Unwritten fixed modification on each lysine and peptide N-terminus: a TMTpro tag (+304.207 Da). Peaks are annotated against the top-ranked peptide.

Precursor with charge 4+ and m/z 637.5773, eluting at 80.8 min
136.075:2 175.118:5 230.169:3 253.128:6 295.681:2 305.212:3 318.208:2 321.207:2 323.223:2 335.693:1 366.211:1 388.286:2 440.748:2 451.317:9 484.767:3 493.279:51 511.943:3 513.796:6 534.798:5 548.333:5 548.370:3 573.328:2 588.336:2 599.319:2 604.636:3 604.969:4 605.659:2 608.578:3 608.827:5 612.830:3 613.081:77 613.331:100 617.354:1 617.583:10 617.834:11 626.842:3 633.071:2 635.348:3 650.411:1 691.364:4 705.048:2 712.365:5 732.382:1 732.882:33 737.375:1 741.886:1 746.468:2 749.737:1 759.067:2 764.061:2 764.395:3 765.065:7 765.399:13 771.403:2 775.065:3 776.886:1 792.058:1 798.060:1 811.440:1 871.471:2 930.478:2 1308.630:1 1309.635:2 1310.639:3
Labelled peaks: 175.118 y1+ +R, 635.348 y5+, 493.279 y8++ +PPR, 295.681 b2++ +ER, 513.796 b6++, 626.842 b8++ +PE, 691.364 b9++ +E, 737.375 b16+++, 871.471 y7-NH3+, 484.767 y8-NH3++, 534.798 y9-H3PO4++, 599.319 y10-H3PO4++, 712.365 y12-H3PO4++, 776.886 y13-H3PO4++, 930.478 y16-H3PO4++, 573.328 b2-NH3+, 335.693 b3-NH3++, 617.834 b8-H2O++, 732.882 b10-H3PO4++, 613.081 p-H3PO4++++, 633.071 p-H2O++++, 136.075 Imm-Y, 305.212 cleaved tag, 613.331 p-H3PO4++++ isotope
Rank 1: ERPPIEPEET[Phospho]PPRPSLYR
Probability correct: 99%
Other contenders: none
Modified residues: phosphorylation on T10; Formula: C104[13C]7H177N28[15N]2O36P; Monoisotopic mass: 2546.2855 Da; Bond coverage: 8 of 17; Measured neutral mass: 2546.280 Da; Order not fixed by the main ion series: E1-R2, P3-E6, P7-E8, P11-R13, P14-L16

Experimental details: Experimental condition: fraction: 5. Digestion of the proteins employed trypsin. Fragmentation technique: HCD.